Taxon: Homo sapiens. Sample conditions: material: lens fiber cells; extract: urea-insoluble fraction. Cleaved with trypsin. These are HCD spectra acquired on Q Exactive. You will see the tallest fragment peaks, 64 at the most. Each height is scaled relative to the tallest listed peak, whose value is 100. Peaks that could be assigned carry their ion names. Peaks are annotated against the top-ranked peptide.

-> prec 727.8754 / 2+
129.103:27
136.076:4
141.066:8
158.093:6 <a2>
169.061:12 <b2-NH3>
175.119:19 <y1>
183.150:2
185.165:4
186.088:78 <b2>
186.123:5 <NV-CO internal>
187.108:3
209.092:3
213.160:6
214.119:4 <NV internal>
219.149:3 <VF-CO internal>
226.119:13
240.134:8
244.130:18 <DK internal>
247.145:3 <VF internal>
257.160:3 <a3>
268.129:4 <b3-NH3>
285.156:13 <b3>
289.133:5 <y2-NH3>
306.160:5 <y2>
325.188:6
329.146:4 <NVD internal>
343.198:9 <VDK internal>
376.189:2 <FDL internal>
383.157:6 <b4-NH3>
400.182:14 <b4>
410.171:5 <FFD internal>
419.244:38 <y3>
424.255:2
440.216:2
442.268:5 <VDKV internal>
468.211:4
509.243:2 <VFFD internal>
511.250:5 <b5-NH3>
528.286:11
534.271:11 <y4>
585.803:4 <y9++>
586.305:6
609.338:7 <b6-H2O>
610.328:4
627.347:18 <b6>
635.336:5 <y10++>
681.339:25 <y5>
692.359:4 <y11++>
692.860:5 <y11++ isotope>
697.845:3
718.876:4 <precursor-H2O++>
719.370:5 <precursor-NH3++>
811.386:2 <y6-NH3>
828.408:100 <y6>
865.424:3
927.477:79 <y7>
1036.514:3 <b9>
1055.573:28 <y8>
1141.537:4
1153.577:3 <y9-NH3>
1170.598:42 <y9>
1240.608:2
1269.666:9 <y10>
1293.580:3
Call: ANVDKVFFDLMR (99%)
PTMs: none; Formula: C66H103N17O18S; Calculated monoisotopic mass: 1453.7388 Da; Precursor error: -1.7 ppm; Share of listed intensity explained: 83%; Bond coverage: 11 of 11; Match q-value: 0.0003; Measured neutral mass: 1453.736 Da; Order not fixed by the main ion series: none